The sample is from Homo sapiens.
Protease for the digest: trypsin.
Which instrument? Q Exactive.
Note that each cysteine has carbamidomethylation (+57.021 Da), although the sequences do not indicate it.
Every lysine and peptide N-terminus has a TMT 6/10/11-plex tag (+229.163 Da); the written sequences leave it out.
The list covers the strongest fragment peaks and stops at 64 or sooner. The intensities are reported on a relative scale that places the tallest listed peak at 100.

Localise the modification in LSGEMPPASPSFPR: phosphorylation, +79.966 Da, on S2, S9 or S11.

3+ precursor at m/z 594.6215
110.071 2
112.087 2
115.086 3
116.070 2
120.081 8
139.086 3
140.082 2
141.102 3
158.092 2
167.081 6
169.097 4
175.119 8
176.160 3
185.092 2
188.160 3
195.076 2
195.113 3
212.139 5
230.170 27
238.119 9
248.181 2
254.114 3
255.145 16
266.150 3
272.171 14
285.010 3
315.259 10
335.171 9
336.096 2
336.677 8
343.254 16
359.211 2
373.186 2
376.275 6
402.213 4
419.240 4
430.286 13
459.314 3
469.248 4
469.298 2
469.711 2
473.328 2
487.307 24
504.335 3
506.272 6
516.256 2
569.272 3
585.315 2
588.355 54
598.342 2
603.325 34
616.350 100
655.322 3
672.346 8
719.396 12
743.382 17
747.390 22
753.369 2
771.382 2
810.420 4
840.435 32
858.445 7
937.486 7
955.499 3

The modification must be on S9, not on S11, to fit y(4)+ at 506.272 and y(5)+ at 603.325. Localization to S9 is in line with b(3)+ at 487.307, b(4)+ at 616.350 and b(5)+ at 747.390; localization to S2 is not. It is on S9, making the peptide LSGEMPPAS(ph)PSFPR.

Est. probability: 0.99
Identified fragments: 112.087 immonium R-NH3, 120.081 immonium F, 141.102 int PA-CO, 158.092 y(1)-NH3+, 167.081 int PS-H2O, 169.097 int PA, 175.119 y(1)+, 185.092 int PS, 195.113 int PP, 230.170 whole tag, 255.145 y(2)-NH3+, 266.150 int PPA, 272.171 y(2)+, 315.259 a(1)+, 336.096 int PAS(ph), 336.677 y(6)-H3PO4++, 343.254 b(1)+, 402.213 y(3)-NH3+, 419.240 y(3)+, 430.286 b(2)+, 459.314 a(3)+, 469.248 y(9)-H3PO4++, 469.298 b(3)-H2O+, 469.711 y(8)++, 487.307 b(3)+, 506.272 y(4)+, 585.315 y(5)-H2O+, 588.355 a(4)+, 598.342 b(4)-H2O+, 603.325 y(5)+, 616.350 b(4)+, 672.346 y(6)-H3PO4+, 719.396 a(5)+, 743.382 y(7)-H3PO4+, 747.390 b(5)+, 840.435 y(8)-H3PO4+, 937.486 y(9)-H3PO4+